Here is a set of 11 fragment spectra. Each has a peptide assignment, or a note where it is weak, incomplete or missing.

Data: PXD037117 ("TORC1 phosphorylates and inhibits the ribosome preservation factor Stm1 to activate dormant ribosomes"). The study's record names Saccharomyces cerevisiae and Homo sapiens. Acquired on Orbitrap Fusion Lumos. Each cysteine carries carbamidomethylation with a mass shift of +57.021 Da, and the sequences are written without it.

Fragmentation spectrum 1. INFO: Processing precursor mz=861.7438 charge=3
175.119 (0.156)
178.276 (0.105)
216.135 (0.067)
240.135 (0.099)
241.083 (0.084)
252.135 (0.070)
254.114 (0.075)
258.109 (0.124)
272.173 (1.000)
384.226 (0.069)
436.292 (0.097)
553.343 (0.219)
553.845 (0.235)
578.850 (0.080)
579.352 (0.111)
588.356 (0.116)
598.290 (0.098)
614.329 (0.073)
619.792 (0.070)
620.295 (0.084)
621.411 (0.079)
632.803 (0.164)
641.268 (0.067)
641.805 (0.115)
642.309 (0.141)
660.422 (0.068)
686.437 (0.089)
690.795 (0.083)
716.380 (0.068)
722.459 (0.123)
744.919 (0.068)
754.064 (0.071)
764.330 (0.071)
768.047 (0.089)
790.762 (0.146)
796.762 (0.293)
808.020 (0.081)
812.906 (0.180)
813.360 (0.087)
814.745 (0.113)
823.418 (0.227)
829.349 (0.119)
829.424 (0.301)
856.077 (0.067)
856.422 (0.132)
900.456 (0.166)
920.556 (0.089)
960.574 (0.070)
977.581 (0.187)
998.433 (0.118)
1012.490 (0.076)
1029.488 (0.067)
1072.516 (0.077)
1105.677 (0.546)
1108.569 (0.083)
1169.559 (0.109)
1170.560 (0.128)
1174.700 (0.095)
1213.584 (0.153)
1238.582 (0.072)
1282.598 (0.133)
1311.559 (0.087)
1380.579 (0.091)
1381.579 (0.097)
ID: KGPPLKTPASKS[+79.9663]PSEGQTATTS[+79.9663]PR
Probability: 85%
Other candidates: KGPPLKTPASKS[+79.9663]PSEGQTAT[+79.9663]TSPR (confidence 5%)
The fragments leave the site open.
Formula: C103H177N31O42P2; Share of listed intensity explained: 51%; Bonds covered: 10 of 23; Stretches of unproven order: K1-K6, P8-S10, P13-E15, G16-Q17, T18-A19, T20-S22
Matched peaks for the first candidate: 175.119 y1, 216.135 int(SK), 252.135 int(GPP), 272.173 y2, 384.226 int(PASK), 436.292 int(PPLK), 553.343 b11 2+, 553.845 b11 2+ 13C, 614.329 y6-H3PO4, 621.411 b6, 641.268 y5, 690.795 y13-H3PO4 2+, 722.459 b7, 812.906 b16-H2O 2+, 813.360 y7, 856.077 precursor-NH3 3+, 856.422 precursor-NH3 3+ 13C, 900.456 y9-H3PO4, 977.581 b10, 998.433 y9, 1105.677 b11, 1174.700 b12-H3PO4, 1213.584 y12-H3PO4, 1311.559 y12, 1380.579 y13-H3PO4, 1381.579 y13-H3PO4 13C

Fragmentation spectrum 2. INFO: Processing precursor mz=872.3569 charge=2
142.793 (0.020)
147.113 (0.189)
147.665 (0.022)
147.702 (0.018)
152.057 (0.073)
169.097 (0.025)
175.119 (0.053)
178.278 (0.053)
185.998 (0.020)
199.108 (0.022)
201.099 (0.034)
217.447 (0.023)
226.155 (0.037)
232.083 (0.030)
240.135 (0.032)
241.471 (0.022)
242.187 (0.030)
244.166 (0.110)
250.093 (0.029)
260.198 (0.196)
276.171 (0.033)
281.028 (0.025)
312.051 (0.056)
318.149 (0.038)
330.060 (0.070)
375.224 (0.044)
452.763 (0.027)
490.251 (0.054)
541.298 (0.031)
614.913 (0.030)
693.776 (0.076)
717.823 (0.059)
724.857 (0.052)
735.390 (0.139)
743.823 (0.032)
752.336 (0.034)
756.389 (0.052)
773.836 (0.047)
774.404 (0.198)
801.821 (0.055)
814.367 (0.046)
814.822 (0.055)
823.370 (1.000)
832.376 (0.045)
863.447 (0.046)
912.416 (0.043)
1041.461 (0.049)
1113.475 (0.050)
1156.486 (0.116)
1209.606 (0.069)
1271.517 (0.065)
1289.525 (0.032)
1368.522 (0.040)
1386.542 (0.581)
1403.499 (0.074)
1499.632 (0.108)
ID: AAS[+79.9663]SQRAEEEDDDIK
Probability: 90%
Other candidates: AASS[+79.9663]QRAEEEDDDIK (confidence 10%)
The fragments leave the site open.
Formula: C65H107N20O34P; Share of listed intensity explained: 57%; Bonds covered: 5 of 14; Stretches of unproven order: A1-S3, S4-D11
Matched peaks for the first candidate: 147.113 y1, 242.187 y2-H2O, 260.198 y2, 375.224 y3, 490.251 y4, 693.776 b13-H3PO4 2+, 717.823 y12 2+, 823.370 precursor-H3PO4 2+, 912.416 b9-H3PO4, 1041.461 b10-H3PO4, 1156.486 b11-H3PO4, 1271.517 b12-H3PO4, 1386.542 b13-H3PO4, 1499.632 b14-H3PO4

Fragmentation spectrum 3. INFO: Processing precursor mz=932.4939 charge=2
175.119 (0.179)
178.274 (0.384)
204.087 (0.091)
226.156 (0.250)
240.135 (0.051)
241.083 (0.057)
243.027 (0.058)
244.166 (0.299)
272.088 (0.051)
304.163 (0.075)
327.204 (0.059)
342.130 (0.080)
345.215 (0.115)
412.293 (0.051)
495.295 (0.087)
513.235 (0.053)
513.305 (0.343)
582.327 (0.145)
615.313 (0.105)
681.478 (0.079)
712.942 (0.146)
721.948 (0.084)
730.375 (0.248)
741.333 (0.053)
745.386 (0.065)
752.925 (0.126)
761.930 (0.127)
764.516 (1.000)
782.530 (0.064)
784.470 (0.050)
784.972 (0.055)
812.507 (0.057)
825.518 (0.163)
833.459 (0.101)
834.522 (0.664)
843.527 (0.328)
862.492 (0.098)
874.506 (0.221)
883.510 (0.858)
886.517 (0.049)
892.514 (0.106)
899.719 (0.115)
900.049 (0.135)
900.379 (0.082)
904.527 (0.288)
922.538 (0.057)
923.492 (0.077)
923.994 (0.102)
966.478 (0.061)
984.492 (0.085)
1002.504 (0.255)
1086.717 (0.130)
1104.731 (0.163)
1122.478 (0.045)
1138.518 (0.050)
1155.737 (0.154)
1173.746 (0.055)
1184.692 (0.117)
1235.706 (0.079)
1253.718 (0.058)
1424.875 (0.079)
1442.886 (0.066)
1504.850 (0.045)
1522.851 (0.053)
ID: no peptide assigned

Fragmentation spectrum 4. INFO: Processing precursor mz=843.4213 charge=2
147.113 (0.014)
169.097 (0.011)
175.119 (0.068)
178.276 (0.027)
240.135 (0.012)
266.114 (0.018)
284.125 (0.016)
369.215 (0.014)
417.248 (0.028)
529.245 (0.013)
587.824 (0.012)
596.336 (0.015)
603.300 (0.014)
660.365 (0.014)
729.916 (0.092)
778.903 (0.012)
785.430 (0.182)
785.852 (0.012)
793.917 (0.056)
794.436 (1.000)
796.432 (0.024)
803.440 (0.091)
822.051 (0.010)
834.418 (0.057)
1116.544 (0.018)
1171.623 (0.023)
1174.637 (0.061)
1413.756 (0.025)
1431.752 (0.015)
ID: unidentified

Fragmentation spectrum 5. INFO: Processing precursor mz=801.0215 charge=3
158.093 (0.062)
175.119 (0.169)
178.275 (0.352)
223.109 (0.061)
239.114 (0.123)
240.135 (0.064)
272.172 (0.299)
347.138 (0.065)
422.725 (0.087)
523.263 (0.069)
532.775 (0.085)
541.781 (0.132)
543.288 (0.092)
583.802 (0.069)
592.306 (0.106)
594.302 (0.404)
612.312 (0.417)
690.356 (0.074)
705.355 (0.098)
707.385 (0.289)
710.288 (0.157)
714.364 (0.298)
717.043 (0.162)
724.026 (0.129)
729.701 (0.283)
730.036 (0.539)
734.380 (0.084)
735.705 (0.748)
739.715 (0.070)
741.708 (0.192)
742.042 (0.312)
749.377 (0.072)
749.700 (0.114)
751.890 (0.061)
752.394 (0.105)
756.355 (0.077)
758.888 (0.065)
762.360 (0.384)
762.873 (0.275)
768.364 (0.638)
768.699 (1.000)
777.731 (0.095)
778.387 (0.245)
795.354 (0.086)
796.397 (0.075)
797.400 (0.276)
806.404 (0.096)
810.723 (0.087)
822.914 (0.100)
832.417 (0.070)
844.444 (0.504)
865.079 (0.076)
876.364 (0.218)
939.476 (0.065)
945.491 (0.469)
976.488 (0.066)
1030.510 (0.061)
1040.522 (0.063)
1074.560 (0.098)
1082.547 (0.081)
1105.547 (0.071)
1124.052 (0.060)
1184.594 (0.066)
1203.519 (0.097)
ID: GELSRS[+79.9663]PS[+79.9663]PFTHTHLAQGYR
Probability: 90%
Other candidates: none found
Formula: C98H151N31O36P2; Share of listed intensity explained: 50%; Bonds covered: 11 of 19; Stretches of unproven order: G1-R5, P7-S8, P9-F10, Q17-Y19
Matched peaks: 158.093 y1-NH3, 175.119 y1, 239.114 int(TH), 347.138 b6-NH3 2+, 422.725 y7 2+, 523.263 y4, 532.775 y9-H2O 2+, 541.781 y9 2+, 543.288 b5, 592.306 y10 2+, 594.302 y5, 612.312 b6-H3PO4, 690.356 y6-NH3, 705.355 y12-H2O 2+, 707.385 y6, 710.288 b6, 714.364 y12 2+, 768.364 precursor-H3PO4 3+, 768.699 precursor-H3PO4 3+ 13C, 795.354 precursor-NH3 3+, 797.400 y14-H3PO4 2+, 844.444 y7, 876.364 b8-H3PO4, 945.491 y8, 1082.547 y9

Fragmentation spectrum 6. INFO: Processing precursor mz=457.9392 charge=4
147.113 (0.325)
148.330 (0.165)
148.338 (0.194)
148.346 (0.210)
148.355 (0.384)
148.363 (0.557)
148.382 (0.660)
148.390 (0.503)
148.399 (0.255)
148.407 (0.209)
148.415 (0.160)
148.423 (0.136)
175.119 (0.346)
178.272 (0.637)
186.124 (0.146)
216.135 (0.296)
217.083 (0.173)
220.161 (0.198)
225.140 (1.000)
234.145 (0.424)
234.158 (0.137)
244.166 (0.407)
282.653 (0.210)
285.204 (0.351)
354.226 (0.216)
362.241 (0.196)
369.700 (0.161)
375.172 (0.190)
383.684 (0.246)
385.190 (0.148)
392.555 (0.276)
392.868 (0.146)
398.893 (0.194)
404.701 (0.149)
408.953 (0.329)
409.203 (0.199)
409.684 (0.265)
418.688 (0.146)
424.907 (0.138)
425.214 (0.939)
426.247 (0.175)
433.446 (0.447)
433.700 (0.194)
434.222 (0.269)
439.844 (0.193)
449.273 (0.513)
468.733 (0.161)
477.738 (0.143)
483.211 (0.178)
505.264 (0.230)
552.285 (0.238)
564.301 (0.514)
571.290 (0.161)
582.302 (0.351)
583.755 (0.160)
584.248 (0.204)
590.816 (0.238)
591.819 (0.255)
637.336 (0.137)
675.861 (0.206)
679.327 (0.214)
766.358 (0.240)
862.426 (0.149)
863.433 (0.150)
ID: RKS[+79.9663]LS[+79.9663]DSESDDSKSK
Probability: 75%
Other candidates: RKS[+79.9663]LSDS[+79.9663]ESDDSKSK (confidence 20%)
The fragments leave the site open.
Matched peaks for the first candidate: 147.113 y1, 216.135 y2-H2O, 225.140 y4 2+, 234.145 y2, 234.158 b4-H3PO4 2+, 282.653 y5 2+, 285.204 b2, 354.226 b3-H3PO4, 362.241 y3, 375.172 b6-H3PO4 2+, 383.684 y7 2+, 418.688 b7-H3PO4 2+, 433.446 precursor-H3PO4 4+, 433.700 precursor-H3PO4 4+ 13C, 449.273 y4, 483.211 b8-H3PO4 2+, 564.301 y5, 679.327 y6, 766.358 y7

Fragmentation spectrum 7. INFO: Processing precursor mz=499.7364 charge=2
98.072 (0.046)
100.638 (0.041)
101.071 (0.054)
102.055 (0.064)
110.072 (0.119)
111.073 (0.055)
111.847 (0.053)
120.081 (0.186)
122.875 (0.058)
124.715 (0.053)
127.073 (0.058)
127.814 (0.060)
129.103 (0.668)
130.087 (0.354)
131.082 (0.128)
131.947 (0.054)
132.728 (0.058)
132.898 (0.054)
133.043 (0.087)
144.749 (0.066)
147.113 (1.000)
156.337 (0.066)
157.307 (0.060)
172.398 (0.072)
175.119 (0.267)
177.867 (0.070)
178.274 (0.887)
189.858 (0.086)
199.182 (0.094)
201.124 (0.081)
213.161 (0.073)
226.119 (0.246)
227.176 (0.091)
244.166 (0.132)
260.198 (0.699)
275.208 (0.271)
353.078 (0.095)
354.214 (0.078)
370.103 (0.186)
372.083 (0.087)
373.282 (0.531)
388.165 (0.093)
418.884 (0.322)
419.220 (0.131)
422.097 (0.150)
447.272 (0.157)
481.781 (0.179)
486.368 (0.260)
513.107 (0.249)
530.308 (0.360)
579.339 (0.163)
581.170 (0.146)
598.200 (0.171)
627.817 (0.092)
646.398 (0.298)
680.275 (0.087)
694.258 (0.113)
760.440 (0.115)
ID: unknown

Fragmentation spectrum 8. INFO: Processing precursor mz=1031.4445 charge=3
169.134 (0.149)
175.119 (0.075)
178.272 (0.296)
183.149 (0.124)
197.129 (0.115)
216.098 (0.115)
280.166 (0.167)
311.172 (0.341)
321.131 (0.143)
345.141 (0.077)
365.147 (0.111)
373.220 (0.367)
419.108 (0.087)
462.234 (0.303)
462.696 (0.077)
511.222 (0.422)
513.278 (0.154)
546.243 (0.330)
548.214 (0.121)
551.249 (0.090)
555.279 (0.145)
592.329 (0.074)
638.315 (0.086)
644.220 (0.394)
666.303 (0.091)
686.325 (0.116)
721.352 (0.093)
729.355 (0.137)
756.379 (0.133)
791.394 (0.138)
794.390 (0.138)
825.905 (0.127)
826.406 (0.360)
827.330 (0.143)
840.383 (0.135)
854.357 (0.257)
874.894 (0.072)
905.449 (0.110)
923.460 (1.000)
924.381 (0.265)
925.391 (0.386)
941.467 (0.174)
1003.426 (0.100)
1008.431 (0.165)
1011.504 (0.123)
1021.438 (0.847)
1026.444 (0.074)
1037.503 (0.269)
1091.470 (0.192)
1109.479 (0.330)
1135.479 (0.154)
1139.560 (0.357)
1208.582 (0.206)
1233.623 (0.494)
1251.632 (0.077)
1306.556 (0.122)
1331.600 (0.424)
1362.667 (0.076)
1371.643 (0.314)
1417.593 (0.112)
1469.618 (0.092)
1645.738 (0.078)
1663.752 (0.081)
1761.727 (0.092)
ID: HGGS[+79.9663]PQPLATT[+79.9663]PLSQEPVNPPSEAS[+79.9663]PTR
Probability: 80%
Other candidates: HGGS[+79.9663]PQPLATTPLS[+79.9663]QEPVNPPSEAS[+79.9663]PTR (confidence 10%)
The fragments leave the site open.
Matched peaks for the first candidate: 169.134 int(PV-CO), 175.119 y1, 197.129 int(PV), 216.098 int(SQ), 311.172 int(PVN), 321.131 b4-H3PO4, 345.141 int(SQE), 373.220 y3, 419.108 b4, 462.234 y9-H3PO4 2+, 462.696 y8 2+, 511.222 y9 2+, 513.278 y5-H3PO4, 546.243 b6-H3PO4, 555.279 int(PLSQE), 644.220 b6, 666.303 y12 2+, 729.355 y7-H3PO4, 756.379 b8-H3PO4, 826.406 y8-H3PO4, 827.330 y7, 854.357 b8, 923.460 y9-H3PO4, 924.381 y8, 925.391 b9, 1003.426 y9-H2O, 1008.431 b10-H2O, 1021.438 y9, 1026.444 b10, 1037.503 y10-H3PO4, 1109.479 b11-H3PO4, 1135.479 y10, 1233.623 y12-H3PO4, 1331.600 y12, 1362.667 y13-H3PO4, 1417.593 b13, 1469.618 y27-NH3 2+, 1663.752 b16-H3PO4, 1761.727 b16

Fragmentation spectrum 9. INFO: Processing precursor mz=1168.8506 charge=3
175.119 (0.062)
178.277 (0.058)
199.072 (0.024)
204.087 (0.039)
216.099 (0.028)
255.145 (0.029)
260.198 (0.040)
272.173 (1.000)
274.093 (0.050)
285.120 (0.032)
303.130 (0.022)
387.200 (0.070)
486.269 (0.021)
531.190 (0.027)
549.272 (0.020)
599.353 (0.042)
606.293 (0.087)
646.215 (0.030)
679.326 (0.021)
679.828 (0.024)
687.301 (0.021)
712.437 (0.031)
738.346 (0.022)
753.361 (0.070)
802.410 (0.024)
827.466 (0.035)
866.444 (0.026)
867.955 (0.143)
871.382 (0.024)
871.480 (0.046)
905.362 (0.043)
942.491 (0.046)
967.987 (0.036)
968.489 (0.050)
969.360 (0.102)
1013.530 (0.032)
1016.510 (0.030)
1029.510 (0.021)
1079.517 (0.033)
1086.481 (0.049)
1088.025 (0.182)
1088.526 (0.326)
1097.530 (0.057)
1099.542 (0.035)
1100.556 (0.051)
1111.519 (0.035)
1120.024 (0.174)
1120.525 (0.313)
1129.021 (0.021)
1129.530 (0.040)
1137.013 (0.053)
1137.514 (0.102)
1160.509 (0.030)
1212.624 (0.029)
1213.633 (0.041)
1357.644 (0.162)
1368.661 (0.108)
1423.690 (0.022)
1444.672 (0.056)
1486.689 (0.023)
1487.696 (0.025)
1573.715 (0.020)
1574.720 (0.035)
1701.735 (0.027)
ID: SQSVS[+79.9663]PTSFLTISNEGSEESPCSADDLLVDPR
Probability: 75%
Other candidates: SQSVSPTS[+79.9663]FLTISNEGSEESPCSADDLLVDPR (confidence 10%); another sequence or form (confidence 15%)
The fragments leave the site open.
Matched peaks for the first candidate: 175.119 y1, 199.072 b2-NH3, 216.099 b2, 255.145 y2-NH3, 272.173 y2, 285.120 b3-H2O, 303.130 b3, 387.200 y3, 486.269 y4, 531.190 int(PCSAD), 599.353 y5, 646.215 int(PCSADD), 679.326 y12 2+, 679.828 y12 2+ 13C, 712.437 y6, 827.466 y7, 942.491 y8, 1013.530 y9, 1016.510 b10-H3PO4, 1100.556 y10, 1357.644 y12, 1444.672 y13, 1573.715 y14, 1574.720 y14 13C

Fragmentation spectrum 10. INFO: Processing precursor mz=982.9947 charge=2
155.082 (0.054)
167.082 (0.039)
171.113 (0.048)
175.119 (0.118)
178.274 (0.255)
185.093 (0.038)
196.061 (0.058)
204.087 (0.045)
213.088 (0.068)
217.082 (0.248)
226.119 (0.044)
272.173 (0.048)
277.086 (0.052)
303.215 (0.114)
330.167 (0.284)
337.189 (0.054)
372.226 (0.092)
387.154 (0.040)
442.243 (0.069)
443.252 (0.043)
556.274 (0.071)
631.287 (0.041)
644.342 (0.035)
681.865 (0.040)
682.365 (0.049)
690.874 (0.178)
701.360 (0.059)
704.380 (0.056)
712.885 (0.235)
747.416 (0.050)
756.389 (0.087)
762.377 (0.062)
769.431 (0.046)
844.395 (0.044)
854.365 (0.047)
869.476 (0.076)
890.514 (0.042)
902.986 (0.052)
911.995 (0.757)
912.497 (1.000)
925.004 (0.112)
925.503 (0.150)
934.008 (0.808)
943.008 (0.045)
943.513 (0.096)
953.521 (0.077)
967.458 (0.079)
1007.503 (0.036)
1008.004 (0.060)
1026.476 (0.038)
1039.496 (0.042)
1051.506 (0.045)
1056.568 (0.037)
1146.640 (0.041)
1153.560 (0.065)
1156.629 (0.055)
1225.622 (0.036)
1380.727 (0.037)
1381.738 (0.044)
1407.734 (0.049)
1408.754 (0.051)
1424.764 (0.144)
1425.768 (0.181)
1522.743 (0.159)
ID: no reliable match

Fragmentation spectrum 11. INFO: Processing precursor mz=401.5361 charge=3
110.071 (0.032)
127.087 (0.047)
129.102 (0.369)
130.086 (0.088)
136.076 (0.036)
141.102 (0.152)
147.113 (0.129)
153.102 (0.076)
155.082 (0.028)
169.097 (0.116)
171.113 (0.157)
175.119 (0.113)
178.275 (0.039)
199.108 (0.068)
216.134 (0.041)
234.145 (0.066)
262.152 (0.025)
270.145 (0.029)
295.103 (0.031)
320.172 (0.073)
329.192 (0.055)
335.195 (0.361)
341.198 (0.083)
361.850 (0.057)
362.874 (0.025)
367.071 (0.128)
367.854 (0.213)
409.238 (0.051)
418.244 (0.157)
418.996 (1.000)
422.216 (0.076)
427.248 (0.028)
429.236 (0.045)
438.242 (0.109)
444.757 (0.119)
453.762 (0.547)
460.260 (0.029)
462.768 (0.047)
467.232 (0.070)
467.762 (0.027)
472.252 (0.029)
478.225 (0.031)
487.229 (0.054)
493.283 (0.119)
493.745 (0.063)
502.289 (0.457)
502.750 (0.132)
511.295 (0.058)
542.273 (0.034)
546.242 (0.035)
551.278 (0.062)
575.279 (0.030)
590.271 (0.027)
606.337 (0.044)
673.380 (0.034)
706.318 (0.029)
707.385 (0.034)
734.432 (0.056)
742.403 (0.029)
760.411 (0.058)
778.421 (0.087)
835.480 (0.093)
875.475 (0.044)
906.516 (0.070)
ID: TPATKRS[+79.9663]FSK
Probability: 85%
Other candidates: TPAT[+79.9663]KRSFSK (confidence 5%); TPATKRSFS[+79.9663]K (confidence 5%)
The fragments leave the site open.
Formula: C49H84N15O18P; Share of listed intensity explained: 44%; Bonds covered: 5 of 9; Stretches of unproven order: T4-F8
Matched peaks for the first candidate: 129.102 y1-H2O, 130.086 y1-NH3, 147.113 y1, 171.113 a2, 199.108 b2, 216.134 y2-H2O, 234.145 y2, 270.145 b3, 367.854 y9 3+, 418.244 y7-H3PO4 2+, 453.762 y8-H3PO4 2+, 467.232 y7 2+, 493.745 y8-H2O 2+, 502.289 y9-H3PO4 2+, 502.750 y8 2+, 542.273 y9-H2O 2+, 551.278 y9 2+, 606.337 y5-H3PO4, 734.432 y6-H3PO4, 835.480 y7-H3PO4, 906.516 y8-H3PO4